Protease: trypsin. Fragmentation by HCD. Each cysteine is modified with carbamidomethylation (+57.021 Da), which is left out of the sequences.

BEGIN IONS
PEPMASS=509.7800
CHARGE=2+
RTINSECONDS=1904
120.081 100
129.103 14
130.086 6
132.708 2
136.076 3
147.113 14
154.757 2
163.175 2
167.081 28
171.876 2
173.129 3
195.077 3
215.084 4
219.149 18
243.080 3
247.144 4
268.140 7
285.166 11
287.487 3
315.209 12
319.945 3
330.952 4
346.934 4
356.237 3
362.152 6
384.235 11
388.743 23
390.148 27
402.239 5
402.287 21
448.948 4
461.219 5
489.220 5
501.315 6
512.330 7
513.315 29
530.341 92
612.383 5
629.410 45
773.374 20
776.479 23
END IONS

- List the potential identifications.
  [-17.0265]-QMFVQRVK
Posterior probability: 99%

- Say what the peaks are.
  120.081  imm. F
530.341  y(4)
629.410  y(5)
513.315  y(4)-NH3
390.148  b(3)
388.743  y(6) 2+
776.479  y(6)
402.287  y(3)
773.374  b(6)
219.149  int(FV-CO)
129.103  y(1)-H2O
147.113  y(1)
315.209  y(5) 2+
384.235  int(VQR)
285.166  int(QR)
512.330  y(4)-H2O
130.086  y(1)-NH3
362.152  a(3)
612.383  y(5)-NH3
461.219  a(4)
489.220  b(4)
247.144  int(FV)
215.084  a(2)
243.080  b(2)

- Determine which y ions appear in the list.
  y1, y3, y4, y5 and y6.

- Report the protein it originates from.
  Septin-6 (SEPTIN6, Q14141), residues 344 to 351 (not unique: other genes encoding it, 1).

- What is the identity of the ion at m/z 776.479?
  The annotation at m/z 776.479 is y(6), which stands for the last 6 residues (FVQRVK), charge 1+.